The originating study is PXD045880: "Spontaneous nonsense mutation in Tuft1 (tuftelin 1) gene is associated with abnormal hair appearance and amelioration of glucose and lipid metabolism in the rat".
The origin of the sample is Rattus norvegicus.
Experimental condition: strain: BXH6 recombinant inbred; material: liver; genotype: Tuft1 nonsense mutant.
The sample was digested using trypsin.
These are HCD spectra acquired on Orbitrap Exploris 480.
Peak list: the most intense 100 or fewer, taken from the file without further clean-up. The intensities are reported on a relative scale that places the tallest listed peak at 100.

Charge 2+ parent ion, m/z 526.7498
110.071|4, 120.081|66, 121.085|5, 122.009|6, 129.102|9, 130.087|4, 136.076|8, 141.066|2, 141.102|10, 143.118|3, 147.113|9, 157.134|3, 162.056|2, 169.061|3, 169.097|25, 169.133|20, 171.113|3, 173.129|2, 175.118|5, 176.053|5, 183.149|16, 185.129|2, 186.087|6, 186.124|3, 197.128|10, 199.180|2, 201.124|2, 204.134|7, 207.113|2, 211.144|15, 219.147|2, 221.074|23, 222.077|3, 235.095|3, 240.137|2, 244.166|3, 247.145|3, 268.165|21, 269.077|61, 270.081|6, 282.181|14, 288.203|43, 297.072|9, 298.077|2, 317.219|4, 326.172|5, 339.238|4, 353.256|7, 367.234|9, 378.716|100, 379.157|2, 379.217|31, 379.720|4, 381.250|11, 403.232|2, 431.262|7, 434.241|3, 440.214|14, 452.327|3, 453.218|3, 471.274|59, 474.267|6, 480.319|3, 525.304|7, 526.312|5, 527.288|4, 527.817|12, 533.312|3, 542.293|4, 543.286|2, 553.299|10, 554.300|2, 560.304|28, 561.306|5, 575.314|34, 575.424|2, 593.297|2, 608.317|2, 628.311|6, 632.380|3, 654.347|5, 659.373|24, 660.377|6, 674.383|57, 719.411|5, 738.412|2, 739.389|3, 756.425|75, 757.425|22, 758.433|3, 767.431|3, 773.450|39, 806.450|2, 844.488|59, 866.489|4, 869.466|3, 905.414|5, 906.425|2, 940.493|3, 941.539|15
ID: FC[+45.9877]PVENIGK 0.99
PTMs: methylthio (MMTS) blocking on C2; Chemical formula: C46H73N11O13S2; Calculated monoisotopic mass: 1051.4831 Da; Precursor mass error: +1.9 ppm; Explained intensity: 45%; Bond coverage: 8 of 8
Peak identities: 120.081 -> imm(F), 121.085 -> imm(F)+i, 129.102 -> y1-H2O, 130.087 -> y1-NH3, 147.113 -> y1, 186.124 -> y2-H2O, 204.134 -> y2, 269.077 -> a2, 270.081 -> a2+i, 297.072 -> b2, 298.077 -> b2+i, 317.219 -> y3, 326.172 -> int(PVE), 378.716 -> y7^2, 379.217 -> y7^2+i, 379.720 -> y7^2+2i, 431.262 -> y4, 440.214 -> int(PVEN), 453.218 -> y8^2, 542.293 -> y5-H2O, 553.299 -> int(PVENI), 554.300 -> int(PVENI)+i, 560.304 -> y5, 561.306 -> y5+i, 659.373 -> y6, 660.377 -> y6+i, 738.412 -> y7-H2O, 756.425 -> y7, 757.425 -> y7+i, 758.433 -> y7+2i, 905.414 -> y8, 906.425 -> y8+i